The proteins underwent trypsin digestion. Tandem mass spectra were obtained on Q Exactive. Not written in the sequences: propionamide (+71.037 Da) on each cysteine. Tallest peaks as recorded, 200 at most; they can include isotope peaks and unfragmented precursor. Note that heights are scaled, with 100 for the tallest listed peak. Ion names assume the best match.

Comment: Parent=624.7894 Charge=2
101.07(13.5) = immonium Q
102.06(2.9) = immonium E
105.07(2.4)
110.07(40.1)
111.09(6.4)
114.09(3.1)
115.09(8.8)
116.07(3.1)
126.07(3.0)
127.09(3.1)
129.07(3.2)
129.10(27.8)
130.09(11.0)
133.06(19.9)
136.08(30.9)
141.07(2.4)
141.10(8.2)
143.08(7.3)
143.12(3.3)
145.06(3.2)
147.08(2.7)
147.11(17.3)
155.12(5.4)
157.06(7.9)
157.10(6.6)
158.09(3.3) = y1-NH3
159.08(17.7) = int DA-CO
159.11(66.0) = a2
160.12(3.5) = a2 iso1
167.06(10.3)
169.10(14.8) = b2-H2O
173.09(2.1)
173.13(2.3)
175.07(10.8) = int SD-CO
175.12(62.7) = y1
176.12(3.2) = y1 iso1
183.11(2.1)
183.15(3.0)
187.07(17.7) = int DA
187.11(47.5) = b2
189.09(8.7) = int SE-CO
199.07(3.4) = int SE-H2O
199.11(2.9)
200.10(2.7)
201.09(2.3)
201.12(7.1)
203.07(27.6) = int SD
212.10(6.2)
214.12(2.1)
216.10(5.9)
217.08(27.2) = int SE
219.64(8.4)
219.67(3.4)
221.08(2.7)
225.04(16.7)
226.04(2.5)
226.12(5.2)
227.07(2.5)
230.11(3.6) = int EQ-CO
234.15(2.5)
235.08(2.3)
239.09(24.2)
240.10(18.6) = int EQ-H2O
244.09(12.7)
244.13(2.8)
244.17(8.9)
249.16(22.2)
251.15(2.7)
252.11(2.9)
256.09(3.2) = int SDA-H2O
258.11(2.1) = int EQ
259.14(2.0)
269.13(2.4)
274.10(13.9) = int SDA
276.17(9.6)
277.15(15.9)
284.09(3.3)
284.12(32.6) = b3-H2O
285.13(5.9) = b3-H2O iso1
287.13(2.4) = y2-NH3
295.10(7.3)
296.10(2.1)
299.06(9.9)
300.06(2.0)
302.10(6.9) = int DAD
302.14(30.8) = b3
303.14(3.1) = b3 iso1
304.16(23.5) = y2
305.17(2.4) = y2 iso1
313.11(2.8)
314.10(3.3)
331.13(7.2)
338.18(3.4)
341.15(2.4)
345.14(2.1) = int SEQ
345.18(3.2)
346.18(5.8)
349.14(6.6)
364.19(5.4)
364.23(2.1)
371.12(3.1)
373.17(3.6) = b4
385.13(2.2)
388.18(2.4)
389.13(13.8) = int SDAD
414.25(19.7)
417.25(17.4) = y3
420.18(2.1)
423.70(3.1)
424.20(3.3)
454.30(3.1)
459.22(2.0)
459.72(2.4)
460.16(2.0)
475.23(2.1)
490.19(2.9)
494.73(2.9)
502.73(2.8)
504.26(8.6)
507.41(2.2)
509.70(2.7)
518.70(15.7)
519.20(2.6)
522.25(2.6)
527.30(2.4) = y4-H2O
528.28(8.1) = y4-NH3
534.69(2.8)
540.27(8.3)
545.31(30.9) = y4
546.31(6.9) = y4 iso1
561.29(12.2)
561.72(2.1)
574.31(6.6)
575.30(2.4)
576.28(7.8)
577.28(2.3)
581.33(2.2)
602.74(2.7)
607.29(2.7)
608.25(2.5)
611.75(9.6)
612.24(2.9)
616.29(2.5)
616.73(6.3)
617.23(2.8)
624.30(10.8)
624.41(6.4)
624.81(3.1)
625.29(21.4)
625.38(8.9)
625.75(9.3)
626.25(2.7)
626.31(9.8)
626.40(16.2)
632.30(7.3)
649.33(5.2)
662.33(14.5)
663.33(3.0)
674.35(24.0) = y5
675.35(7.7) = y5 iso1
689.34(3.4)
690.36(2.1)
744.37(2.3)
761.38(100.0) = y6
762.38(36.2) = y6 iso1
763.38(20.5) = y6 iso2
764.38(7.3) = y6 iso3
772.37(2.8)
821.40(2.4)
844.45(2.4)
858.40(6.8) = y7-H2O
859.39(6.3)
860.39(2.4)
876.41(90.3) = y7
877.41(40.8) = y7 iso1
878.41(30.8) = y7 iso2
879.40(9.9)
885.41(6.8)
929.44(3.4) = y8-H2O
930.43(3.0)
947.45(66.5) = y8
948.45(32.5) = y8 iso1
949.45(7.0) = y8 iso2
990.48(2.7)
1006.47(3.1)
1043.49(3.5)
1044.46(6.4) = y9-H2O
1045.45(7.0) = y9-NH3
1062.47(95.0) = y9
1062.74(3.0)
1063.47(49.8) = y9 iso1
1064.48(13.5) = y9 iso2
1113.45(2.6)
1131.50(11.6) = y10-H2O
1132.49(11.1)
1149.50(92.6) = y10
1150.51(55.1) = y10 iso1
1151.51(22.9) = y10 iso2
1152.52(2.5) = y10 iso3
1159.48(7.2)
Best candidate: VSDADSEQIER
Conf.: 99%
PTMs: none
Elemental formula: C49H81N15O23
Theoretical neutral mass: 1247.5630 Da
Precursor mass error: +1.0 ppm
Explained intensity: 62%
Backbone bonds with an ion: 10 of 10
Order not fixed by the main ion series: none